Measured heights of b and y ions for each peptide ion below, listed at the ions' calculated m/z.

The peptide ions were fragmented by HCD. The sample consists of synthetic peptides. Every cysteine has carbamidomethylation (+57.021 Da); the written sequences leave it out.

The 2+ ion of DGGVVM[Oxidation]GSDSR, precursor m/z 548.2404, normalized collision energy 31
```text
173.056 [8] b2
175.119 [8] y1
230.077 [87] b3
262.151 [30] y2
329.146 [61] b4
334.637 [5] y6^2
377.178 [4] y3
384.171 [40] y7^2
428.214 [14] b5
433.705 [4] y8^2
462.216 [3] y9^2
464.210 [5] y4
521.231 [71] y5
575.249 [5] b6
668.267 [91] y6
767.335 [100] y7
866.404 [7] y8
```

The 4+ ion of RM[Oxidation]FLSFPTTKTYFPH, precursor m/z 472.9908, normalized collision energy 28
```text
156.077 [17] y1
226.110 [2] b3^2
253.130 [25] y2
282.652 [1] b4^2
304.144 [10] b2
326.168 [8] b5^2
364.522 [35] y9^3
396.706 [2] y6^2
400.198 [5] y3
413.545 [2] y10^3
447.229 [4] y7^2
451.212 [40] b3
497.753 [13] y8^2
498.752 [2] b8^2
546.280 [100] y9^2
563.261 [4] y4
564.296 [11] b4
619.814 [8] y10^2
651.328 [35] b5
663.330 [12] y11^2
664.309 [8] y5
792.404 [3] y6
793.406 [2] y13^2
798.397 [8] b6
893.452 [6] y7
994.499 [3] y8
1091.552 [4] y9
```

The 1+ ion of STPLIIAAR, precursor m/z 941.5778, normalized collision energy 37
```text
175.119 [100] y1
246.156 [10] y2
286.140 [23] b3
317.193 [9] y3
399.224 [76] b4
430.277 [15] y4
512.308 [37] b5
543.361 [7] y5
753.498 [16] y7
```

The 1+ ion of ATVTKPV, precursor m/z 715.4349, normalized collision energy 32
```text
173.092 [12] b2
215.139 [38] y2
272.160 [15] b3
343.234 [23] y3
373.208 [100] b4
444.282 [7] y4
501.303 [17] b5
598.356 [8] b6
```

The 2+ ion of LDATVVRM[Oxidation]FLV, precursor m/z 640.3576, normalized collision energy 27
```text
118.086 [14] y1
229.118 [100] b2
231.170 [44] y2
300.155 [40] b3
378.239 [4] y3
401.203 [29] b4
440.260 [1] y7^2
451.742 [44] b8^2
490.784 [2] y8^2
500.271 [20] b5
525.274 [61] y4
526.302 [4] y9^2
581.818 [23] b10^2
599.340 [10] b6
681.375 [42] y5
755.441 [9] b7
780.444 [75] y6
879.512 [43] y7
902.476 [18] b8
980.560 [34] y8
1049.545 [69] b9
1051.597 [34] y9
1162.629 [15] b10
1166.624 [17] y10
```

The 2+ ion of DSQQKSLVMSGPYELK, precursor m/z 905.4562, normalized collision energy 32
```text
147.113 [30] y1
203.066 [11] b2
260.197 [36] y2
331.125 [23] b3
389.239 [14] y3
459.183 [28] b4
587.278 [7] b5
649.356 [25] y5
674.310 [21] b6
676.368 [11] y12^2
706.377 [38] y6
787.394 [17] b7
793.409 [51] y7
847.943 [19] y15^2
886.463 [19] b8
924.450 [87] y8
1017.503 [6] b9
1023.518 [60] y9
1104.535 [9] b10
1136.602 [34] y10
1161.557 [13] b11
1223.634 [100] y11
1351.729 [45] y12
1479.788 [9] y13
```

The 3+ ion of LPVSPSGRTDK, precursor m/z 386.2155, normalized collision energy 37
```text
147.113 [14] y1
211.144 [6] b2
262.140 [2] y2
332.175 [5] y6^2
363.187 [5] y3
380.701 [99] y7^2
424.217 [36] y8^2
576.310 [23] y5
663.342 [100] y6
760.395 [72] y7
847.427 [53] y8
946.495 [11] y9
```

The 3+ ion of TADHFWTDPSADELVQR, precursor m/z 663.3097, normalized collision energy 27
```text
173.092 [4] b2
175.119 [14] y1
258.169 [1] y4^2
303.178 [22] y2
379.666 [4] b6^2
402.246 [45] y3
415.722 [1] y7^2
425.178 [10] b4
430.190 [4] b7^2
487.704 [18] b8^2
507.764 [100] y9^2
515.330 [43] y4
536.230 [7] b9^2
565.278 [4] y10^2
572.246 [26] b5
579.746 [8] b10^2
615.265 [4] b11^2
644.373 [38] y5
672.778 [6] b12^2
737.299 [6] b13^2
758.326 [20] b6
759.400 [72] y6
793.842 [2] b14^2
830.437 [48] y7
843.376 [1] b15^2
859.373 [16] b7
917.469 [34] y8
974.400 [88] b8
1014.521 [31] y9
1129.548 [3] y10
1158.485 [6] b10
1229.522 [3] b11
1344.549 [2] b12
1473.592 [2] b13
```

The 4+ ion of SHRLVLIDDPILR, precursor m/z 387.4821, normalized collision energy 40
```text
175.119 [64] y1
191.103 [4] b3^2
225.098 [10] b2
247.645 [11] b4^2
249.674 [10] y4^2
288.203 [100] y2
297.180 [33] b5^2
353.722 [23] b6^2
381.199 [19] b3
401.287 [38] y3
410.264 [2] b7^2
467.777 [4] b8^2
494.283 [17] b4
498.340 [19] y4
593.352 [36] b5
706.436 [31] b6
819.520 [1] b7
934.547 [4] b8
1049.574 [4] b9
```